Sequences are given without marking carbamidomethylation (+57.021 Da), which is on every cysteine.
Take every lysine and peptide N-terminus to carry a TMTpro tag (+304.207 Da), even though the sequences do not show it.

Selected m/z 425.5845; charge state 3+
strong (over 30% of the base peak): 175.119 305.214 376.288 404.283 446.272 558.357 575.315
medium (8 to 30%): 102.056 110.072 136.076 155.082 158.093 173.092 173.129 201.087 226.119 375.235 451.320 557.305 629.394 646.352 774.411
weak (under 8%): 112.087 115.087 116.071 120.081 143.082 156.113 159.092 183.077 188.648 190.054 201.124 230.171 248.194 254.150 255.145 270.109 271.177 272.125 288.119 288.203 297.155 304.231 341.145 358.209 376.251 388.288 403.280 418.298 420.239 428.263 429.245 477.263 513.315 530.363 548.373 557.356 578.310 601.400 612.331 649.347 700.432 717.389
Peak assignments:
immonium E	102.056
immonium R-NH3	112.087
int. AA-CO	115.087
int. AA	143.082
int. PG	155.082
y1-NH3+	158.093
int. AE-CO	173.092
int. SI-CO	173.129
y1+	175.119
int. AE-H2O	183.077
int. AE	201.087
int. SI	201.124
int. PGA	226.119
int. EAS-H2O	270.109
y2-NH3+	271.177
int. AAE	272.125
int. EAS	288.119
y2+	288.203
int. PGAA	297.155
whole tag	305.214
y3-NH3+	358.209
y3+	375.235
a1+	376.288
b1+	404.283
y4-H2O+	428.263
y4-NH3+	429.245
y4+	446.272
a3+	530.363
y5-H2O+	557.305
b3+	558.357
y5+	575.315
a4+	601.400
b4+	629.394
y6+	646.352
b5+	700.432
y7+	717.389
y8+	774.411
Top hit: VPGAAEASIR
ID confidence: firm, 99%
Alternatives: n/a
Precursor error: +0.1 ppm | Intensity explained: 83% | Backbone bonds with an ion: 9 of 9 | Measured neutral mass: 1273.732 Da

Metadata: The sample was obtained from Arabidopsis thaliana. Experimental condition: material: seedlings; medium: MS solid medium. The peptides result from digestion with trypsin. Mass spectrometer Q Exactive HF, fragmentation HCD.